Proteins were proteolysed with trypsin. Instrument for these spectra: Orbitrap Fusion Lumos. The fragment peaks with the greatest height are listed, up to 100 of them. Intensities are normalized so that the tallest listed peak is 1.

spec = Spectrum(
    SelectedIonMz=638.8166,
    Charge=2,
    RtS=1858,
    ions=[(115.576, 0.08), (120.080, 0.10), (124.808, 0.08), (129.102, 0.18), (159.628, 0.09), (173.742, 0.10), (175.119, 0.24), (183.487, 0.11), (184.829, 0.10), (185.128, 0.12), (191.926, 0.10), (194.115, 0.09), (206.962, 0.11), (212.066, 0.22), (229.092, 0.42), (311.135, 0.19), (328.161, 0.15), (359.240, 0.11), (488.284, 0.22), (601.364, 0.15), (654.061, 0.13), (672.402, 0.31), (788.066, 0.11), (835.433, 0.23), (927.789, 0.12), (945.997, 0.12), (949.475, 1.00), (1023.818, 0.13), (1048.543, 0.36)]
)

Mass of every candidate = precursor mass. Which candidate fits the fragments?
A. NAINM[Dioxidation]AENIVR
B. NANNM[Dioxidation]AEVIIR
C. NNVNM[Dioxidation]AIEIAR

NNVNM[Dioxidation]AIEIAR, candidate C. b and y ions matched: 1 for A, 1 for B and 10 for C.

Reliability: 0.90
Fragment assignments: 175.12 is y1 | 185.13 is AI internal | 212.07 is b2-17 | 229.09 is b2 | 311.14 is b3-17 | 328.16 is b3 | 359.24 is y3 | 488.28 is y4 | 601.36 is y5 | 672.40 is y6 | 835.43 is y7 | 949.48 is y8 | 1048.54 is y9